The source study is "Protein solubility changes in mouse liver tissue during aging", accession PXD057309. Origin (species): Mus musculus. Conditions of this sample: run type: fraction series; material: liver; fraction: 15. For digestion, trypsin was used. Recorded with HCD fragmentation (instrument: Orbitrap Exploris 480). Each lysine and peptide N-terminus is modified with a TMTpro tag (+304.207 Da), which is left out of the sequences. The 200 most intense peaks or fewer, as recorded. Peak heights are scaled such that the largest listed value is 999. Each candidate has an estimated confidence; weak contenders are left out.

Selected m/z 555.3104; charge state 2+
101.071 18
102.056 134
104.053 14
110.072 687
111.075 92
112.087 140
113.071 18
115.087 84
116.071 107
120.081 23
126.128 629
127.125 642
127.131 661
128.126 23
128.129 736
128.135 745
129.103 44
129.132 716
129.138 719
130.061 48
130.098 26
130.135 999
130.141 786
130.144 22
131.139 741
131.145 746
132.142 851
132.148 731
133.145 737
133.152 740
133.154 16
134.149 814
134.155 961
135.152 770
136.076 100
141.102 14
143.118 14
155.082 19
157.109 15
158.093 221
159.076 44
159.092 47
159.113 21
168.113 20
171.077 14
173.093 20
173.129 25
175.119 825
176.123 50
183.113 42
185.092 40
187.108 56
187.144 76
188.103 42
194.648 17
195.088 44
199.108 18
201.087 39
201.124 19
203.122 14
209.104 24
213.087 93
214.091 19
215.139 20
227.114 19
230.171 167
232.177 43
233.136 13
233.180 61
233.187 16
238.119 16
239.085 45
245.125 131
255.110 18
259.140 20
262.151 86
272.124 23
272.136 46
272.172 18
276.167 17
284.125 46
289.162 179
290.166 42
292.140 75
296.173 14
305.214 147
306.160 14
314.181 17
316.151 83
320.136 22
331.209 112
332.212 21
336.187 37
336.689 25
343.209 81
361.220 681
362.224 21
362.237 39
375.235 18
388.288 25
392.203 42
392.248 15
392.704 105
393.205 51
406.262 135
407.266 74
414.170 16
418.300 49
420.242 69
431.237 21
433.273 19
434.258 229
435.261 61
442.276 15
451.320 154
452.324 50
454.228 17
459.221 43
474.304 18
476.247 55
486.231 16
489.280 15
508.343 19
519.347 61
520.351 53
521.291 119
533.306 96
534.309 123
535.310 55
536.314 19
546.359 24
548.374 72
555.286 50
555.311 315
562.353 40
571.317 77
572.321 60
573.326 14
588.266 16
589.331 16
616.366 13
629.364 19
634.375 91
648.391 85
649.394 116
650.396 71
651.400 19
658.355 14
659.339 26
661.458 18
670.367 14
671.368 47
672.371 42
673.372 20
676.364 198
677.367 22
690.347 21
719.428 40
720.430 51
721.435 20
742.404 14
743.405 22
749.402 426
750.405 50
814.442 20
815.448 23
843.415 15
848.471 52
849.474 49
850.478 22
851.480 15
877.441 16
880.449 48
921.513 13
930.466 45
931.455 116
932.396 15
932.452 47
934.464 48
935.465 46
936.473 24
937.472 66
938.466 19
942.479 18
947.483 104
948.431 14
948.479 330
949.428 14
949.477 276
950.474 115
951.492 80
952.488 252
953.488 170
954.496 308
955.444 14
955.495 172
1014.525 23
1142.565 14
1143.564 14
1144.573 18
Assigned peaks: 175.119 y1, 262.151 y2, 361.220 y3, 476.247 y4, 589.331 y5, 676.364 y6, 434.258 b1, 521.291 b2, 634.375 b3, 749.402 b4, 848.471 b5, 157.109 y1-H2O, 158.093 y1-NH3, 245.125 y2-NH3, 343.209 y3-H2O, 459.221 y4-NH3, 571.317 y5-H2O, 658.355 y6-H2O, 659.339 y6-NH3, 616.366 b3-H2O, 406.262 a1, 555.311 p(2+), 316.151 SLD internal, 102.056 imm(E), 112.087 imm(R-NH3), 305.214 tag ion, 126.128 tag reporter, 127.125 tag reporter, 127.131 tag reporter, 128.126 tag reporter, 128.129 tag reporter, 128.135 tag reporter, 129.132 tag reporter, 129.138 tag reporter, 130.135 tag reporter, 130.141 tag reporter, 130.144 tag reporter, 131.139 tag reporter, 131.145 tag reporter, 132.142 tag reporter, 132.148 tag reporter, 133.145 tag reporter, 133.152 tag reporter, 133.154 tag reporter, 134.149 tag reporter, 134.155 tag reporter, 135.152 tag reporter, 176.123 y1 iso1, 362.224 y3 iso1, 407.266 a1 iso1, 435.261 b1 iso1, 572.321 y5-H2O iso1, 573.326 y5-H2O iso2, 677.367 y6 iso1, 750.405 b4 iso1, 849.474 b5 iso1, 850.478 b5 iso2, 851.480 b5 iso3
First choice: ESLDVSR
Certainty: 0.99
Next best: none close
PTMs: only the fixed ones | Molecular formula: C40[13C]7H81N11[15N]2O17 | Calculated monoisotopic mass: 1108.6049 Da | Bond coverage: 6 of 6 | Protein: Prolyl 3-hydroxylase 1 (P3h1, Q3V1T4) | Residues: 441-447 | Protein's organism: Mus musculus